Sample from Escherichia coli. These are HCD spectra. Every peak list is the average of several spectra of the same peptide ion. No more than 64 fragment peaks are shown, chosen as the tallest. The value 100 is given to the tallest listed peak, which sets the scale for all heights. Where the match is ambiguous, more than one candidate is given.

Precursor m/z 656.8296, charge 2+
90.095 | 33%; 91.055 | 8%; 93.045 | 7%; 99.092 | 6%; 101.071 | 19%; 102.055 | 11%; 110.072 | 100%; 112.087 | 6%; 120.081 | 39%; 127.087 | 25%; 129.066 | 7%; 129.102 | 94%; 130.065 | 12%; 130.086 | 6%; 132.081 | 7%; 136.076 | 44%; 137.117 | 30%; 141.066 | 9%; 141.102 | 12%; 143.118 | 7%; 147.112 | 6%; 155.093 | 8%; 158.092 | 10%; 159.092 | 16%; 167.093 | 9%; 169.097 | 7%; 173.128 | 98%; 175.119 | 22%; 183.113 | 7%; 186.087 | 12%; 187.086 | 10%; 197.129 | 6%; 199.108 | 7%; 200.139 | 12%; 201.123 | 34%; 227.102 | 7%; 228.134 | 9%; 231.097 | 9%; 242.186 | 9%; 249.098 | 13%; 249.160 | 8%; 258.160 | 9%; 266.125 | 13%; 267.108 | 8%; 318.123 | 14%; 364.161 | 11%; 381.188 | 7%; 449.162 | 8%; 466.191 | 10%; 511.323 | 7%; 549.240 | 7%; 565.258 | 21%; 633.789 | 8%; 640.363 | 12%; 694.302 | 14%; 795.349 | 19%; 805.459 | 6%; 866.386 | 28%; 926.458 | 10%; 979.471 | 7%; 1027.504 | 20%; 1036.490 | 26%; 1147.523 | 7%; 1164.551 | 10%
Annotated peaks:
m/z 511.32: y5
m/z 640.36: y6
m/z 926.46: y10
m/z 1027.50: y11
m/z 258.16: a2
m/z 102.06: immonium E
m/z 159.09: immonium W
Sequence: VWTGGGDEAALAR[Label:13C(6)15N(4)] (prob. 90%)
Modified residues: a heavy SILAC label on R13
Elemental formula: C50[13C]6H87N13[15N]4O19
Calculated monoisotopic mass: 1311.6447 Da
Matched intensity: 8%
Bonds covered: 4 of 12
Protein's organism: Escherichia coli
Order not shown by the fragments: V1-W2, G4-D7, A9-R13